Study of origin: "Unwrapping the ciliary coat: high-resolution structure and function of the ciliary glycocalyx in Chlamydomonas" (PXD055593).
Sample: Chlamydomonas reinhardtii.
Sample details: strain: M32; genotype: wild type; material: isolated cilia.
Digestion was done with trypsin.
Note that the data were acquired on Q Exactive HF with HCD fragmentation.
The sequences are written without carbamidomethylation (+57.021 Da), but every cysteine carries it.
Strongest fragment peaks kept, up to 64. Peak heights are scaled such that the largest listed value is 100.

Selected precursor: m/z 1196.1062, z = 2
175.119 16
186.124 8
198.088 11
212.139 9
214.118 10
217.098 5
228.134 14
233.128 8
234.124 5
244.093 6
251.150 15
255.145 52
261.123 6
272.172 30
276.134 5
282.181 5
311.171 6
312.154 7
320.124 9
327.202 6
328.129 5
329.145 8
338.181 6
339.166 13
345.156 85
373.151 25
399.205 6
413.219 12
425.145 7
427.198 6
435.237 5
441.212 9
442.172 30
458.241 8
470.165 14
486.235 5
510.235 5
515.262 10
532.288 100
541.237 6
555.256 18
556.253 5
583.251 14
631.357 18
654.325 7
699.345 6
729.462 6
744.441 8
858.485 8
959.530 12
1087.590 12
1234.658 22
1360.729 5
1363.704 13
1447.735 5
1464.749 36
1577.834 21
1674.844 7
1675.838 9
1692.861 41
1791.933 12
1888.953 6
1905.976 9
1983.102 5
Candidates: {"FD[Dehydrated]GALNVDITEFQTNLVPYPR": "favoured, 65%", "other": "outside chance, 35%"}
Fragment annotation:
| m/z | ion |
|---|---|
| 175.119 | y1 |
| 186.124 | internal-NV-CO |
| 214.118 | internal-NV |
| 217.098 | a2 |
| 228.134 | internal-LN |
| 233.128 | internal-PY-CO |
| 255.145 | y2-NH3 |
| 261.123 | internal-PY |
| 272.172 | y2 |
| 276.134 | internal-FQ |
| 327.202 | internal-LNV |
| 329.145 | internal-NVD |
| 339.166 | internal-D[Dehydrated]GAL |
| 345.156 | a4 |
| 373.151 | b4 |
| 435.237 | y3 |
| 458.241 | a5 |
| 486.235 | b5 |
| 515.262 | y4-NH3 |
| 532.288 | y4 |
| 583.251 | b6-NH3 |
| 631.357 | y5 |
| 699.345 | b7 |
| 744.441 | y6 |
| 858.485 | y7 |
| 959.530 | y8 |
| 1087.590 | y9 |
| 1234.658 | y10 |
| 1363.704 | y11 |
| 1447.735 | y12-NH3 |
| 1464.749 | y12 |
| 1577.834 | y13 |
| 1674.844 | y14-H2O |
| 1675.838 | y14-NH3 |
| 1692.861 | y14 |
| 1791.933 | y15 |
| 1888.953 | y16-NH3 |
| 1905.976 | y16 |